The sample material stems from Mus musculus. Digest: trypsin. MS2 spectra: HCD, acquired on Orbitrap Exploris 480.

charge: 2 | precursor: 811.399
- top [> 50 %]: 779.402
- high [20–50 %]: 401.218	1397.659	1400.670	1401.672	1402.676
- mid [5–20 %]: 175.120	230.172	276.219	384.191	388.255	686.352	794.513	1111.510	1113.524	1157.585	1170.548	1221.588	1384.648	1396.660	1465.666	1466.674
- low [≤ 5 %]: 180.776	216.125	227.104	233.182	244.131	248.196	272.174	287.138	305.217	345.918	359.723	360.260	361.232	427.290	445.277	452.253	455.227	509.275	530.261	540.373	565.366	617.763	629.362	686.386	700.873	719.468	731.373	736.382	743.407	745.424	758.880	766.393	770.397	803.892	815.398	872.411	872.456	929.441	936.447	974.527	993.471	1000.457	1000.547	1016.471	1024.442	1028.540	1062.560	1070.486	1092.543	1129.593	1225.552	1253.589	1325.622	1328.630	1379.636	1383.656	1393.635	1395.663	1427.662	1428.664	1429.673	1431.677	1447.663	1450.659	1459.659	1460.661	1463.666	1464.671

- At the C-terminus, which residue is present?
  R, that is, arginine.

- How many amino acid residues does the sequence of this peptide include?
  13 residues long.

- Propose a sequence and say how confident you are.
  [TMTpro]-M[Oxidation]GPSGGEGVEPER
Reliability: 99%

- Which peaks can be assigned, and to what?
  175.120: y1; 287.138: y2-NH3; 305.217: tag ion; 384.191: y3-NH3; 401.218: y3; 445.277: b2-CH4SO; 452.253: b1; 509.275: b2; 530.261: y4; 629.362: b4-CH4SO; 686.352: y6; 686.386: b5-CH4SO; 743.407: b6-CH4SO; 779.402: parent-CH4SO 2+; 815.398: y7; 872.411: y8; 872.456: b7-CH4SO; 929.441: y9; 936.447: b7; 993.471: b8; 1016.471: y10; 1028.540: b9-CH4SO; 1092.543: b9; 1113.524: y11; 1157.585: b10-CH4SO; 1170.548: y12; 1221.588: b10; 1429.673: b12-H2O

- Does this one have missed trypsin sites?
  Count: 0.

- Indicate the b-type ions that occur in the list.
  b1, b2, b7, b8, b9 and b10.

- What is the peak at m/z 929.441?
  That peak, m/z 929.441, is y9: the last 9 residues (GGEGVEPER), charge 1+.

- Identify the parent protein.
  LIM and SH3 domain protein 1 (Lasp1, Q61792), residues 131 to 143.